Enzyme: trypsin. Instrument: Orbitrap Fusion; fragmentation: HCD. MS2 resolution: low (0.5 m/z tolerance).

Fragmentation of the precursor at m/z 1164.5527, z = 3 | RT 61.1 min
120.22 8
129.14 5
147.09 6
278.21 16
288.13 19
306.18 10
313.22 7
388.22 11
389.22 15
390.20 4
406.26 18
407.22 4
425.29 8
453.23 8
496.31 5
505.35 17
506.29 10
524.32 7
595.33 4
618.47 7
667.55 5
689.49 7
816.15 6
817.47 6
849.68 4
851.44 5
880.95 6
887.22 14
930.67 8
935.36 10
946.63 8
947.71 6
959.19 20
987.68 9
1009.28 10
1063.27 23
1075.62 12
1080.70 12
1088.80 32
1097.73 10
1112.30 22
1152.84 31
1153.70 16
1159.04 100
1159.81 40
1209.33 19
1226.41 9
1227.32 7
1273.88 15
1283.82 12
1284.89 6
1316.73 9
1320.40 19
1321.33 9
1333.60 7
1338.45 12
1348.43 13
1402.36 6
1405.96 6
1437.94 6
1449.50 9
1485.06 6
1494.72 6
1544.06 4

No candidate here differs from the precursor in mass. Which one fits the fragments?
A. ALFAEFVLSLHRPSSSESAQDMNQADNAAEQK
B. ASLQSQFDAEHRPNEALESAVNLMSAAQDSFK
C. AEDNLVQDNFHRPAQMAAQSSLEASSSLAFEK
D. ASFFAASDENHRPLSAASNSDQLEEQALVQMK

D, which is ASFFAASDENHRPLSAASNSDQLEEQALVQMK.

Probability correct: 0.99
Peak annotations: 120.22 is imm. F, 129.14 is y1-H2O, 147.09 is y1, 278.21 is y2, 288.13 is b3-H2O, 306.18 is b3, 388.22 is y3-H2O, 389.22 is y3-NH3, 390.20 is y3-NH3 isotope, 406.26 is y3, 407.22 is y3 isotope, 425.29 is a4, 453.23 is b4, 496.31 is a5, 505.35 is y4, 524.32 is b5, 595.33 is b6, 618.47 is y5, 667.55 is b12++, 689.49 is y6, 816.15 is b15++, 817.47 is y7, 851.44 is b16++, 887.22 is b17++ or y16-H2O++, 930.67 is b18++, 935.36 is b26+++, 946.63 is y8, 947.71 is y8 isotope, 959.19 is b27+++, 987.68 is b19++, 1063.27 is y29+++, 1075.62 is y9, 1088.80 is b21++, 1112.30 is y30+++, 1152.84 is b22++, 1159.04 is precursor-H2O+++, 1209.33 is b23++, 1273.88 is b24++, 1283.82 is y23++, 1316.73 is y11, 1333.60 is b12, 1338.45 is b25++, 1348.43 is y24++, 1402.36 is b26++, 1405.96 is y25++, 1437.94 is b27++, 1449.50 is y26++, 1544.06 is b29++